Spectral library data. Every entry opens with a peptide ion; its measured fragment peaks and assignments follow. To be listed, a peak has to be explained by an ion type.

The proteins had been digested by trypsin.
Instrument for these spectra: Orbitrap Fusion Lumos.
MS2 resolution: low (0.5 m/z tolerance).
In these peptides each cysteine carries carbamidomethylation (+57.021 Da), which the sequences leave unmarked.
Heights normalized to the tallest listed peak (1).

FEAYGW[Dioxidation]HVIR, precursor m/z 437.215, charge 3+
110.22  0.08 "immonium H"
120.20  1.00 "immonium F"
136.10  0.33 "immonium Y"
175.15  0.19 "y1"
249.11  0.34 "a2"
270.22  0.13 "y2-H2O"
277.19  0.13 "b2"
288.24  0.13 "y2"
348.24  0.03 "b3"
387.31  0.16 "y3"
388.41  0.02 "y3 isotope"
400.35  0.18 "y6^2"
481.89  0.35 "y7^2"
517.43  0.21 "y8^2"
524.38  0.15 "y4"
525.36  0.03 "y4 isotope"
572.77  0.10 "y9-H2O^2"
581.85  0.03 "y9^2"
742.39  0.04 "y5"
799.46  0.36 "y6"
800.44  0.07 "y6 isotope"
962.49  0.09 "y7"
ID confidence: highly likely